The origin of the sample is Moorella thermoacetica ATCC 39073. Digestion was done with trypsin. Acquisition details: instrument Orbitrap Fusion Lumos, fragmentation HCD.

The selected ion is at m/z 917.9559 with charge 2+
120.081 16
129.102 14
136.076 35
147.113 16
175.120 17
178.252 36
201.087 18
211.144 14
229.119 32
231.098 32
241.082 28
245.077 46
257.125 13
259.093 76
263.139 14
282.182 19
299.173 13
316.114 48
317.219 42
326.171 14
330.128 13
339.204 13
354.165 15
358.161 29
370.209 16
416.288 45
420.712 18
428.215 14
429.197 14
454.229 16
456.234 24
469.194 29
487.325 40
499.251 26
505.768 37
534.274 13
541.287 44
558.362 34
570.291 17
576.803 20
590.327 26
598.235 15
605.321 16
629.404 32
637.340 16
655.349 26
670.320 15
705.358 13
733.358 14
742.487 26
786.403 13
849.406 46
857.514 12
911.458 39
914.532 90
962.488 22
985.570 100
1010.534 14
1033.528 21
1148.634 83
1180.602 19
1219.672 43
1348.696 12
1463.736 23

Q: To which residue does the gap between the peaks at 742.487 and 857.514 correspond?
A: The gap amounts to 115.027; the matching residue is aspartate (D) at residue mass 115.027.

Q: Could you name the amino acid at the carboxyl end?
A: K, lysine.

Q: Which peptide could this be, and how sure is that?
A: EEIDEAYAGDIAAAVGLK (secure, 99%)

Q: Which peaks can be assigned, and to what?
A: 129.102 (y1-H2O); 136.076 (immonium Y); 147.113 (y1); 201.087 (EA internal); 229.119 (ID internal); 231.098 (a2); 241.082 (b2-H2O); 245.077 (DE internal); 259.093 (b2); 299.173 (AAVG internal); 316.114 (DEA internal); 317.219 (y3); 354.165 (b3-H2O); 358.161 (EID internal); 416.288 (y4); 429.197 (IDEA internal); 469.194 (b4-H2O); 487.325 (y5); 558.362 (y6); 598.235 (b5-H2O); 629.404 (y7); 742.487 (y8); 857.514 (y9); 914.532 (y10); 985.570 (y11); 1148.634 (y12); 1219.672 (y13); 1463.736 (y15)

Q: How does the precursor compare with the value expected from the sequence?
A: The computed m/z is 917.9571; the error is therefore -1.3 ppm.

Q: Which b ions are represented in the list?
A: b2.